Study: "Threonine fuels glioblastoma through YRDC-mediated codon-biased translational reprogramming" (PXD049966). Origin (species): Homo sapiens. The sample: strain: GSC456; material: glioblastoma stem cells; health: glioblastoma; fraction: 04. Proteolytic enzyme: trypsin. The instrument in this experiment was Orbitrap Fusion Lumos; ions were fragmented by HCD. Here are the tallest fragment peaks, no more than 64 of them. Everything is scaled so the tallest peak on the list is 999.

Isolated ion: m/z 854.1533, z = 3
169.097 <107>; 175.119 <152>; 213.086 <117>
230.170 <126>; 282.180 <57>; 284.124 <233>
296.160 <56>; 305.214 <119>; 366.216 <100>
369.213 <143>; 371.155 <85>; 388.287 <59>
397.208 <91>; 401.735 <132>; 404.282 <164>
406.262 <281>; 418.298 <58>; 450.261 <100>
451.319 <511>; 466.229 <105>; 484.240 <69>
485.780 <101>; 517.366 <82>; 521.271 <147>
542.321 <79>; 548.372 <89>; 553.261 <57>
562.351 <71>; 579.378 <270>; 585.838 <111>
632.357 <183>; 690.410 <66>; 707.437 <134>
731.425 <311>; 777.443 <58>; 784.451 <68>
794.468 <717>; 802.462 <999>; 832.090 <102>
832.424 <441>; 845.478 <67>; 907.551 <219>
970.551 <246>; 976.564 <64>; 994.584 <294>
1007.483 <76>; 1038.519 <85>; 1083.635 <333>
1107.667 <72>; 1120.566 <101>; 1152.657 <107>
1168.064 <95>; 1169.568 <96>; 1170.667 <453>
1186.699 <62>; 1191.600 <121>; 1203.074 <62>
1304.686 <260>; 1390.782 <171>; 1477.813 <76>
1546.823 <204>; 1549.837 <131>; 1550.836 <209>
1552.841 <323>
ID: (tmtpro)-TPEVAPALSPDALSISQQK(tmtpro), probability 0.99
Molecular formula: C101[13C]14H192N24[15N]4O36; Share of listed intensity explained: 62%; From protein: Transport and Golgi organization protein 6 homolog (TANGO6, Q9C0B7); Taxon: Homo sapiens; Residues whose order the peaks leave open: P2-E3, P6-A7, P10-A12
Fragment annotation: 451.319 [y1], 579.378 [y2], 707.437 [y3], 794.468 [y4], 907.551 [y5], 994.584 [y6], 1107.667 [y7], 1390.782 [y10], 1477.813 [y11], 406.262 [b1], 632.357 [b3], 731.425 [b4], 802.462 [b5], 970.551 [b7], 1083.635 [b8], 1170.667 [b9], 562.351 [y2-NH3], 690.410 [y3-NH3], 777.443 [y4-NH3], 976.564 [y6-H2O], 784.451 [b5-H2O], 1152.657 [b9-H2O], 169.097 [int AP], 213.086 [int PD], 282.180 [int PAL], 284.124 [int PDA], 369.213 [int PALS], 371.155 [int SPDA], 397.208 [int PEVA], 484.240 [int PDALS], 305.214 [intact tag]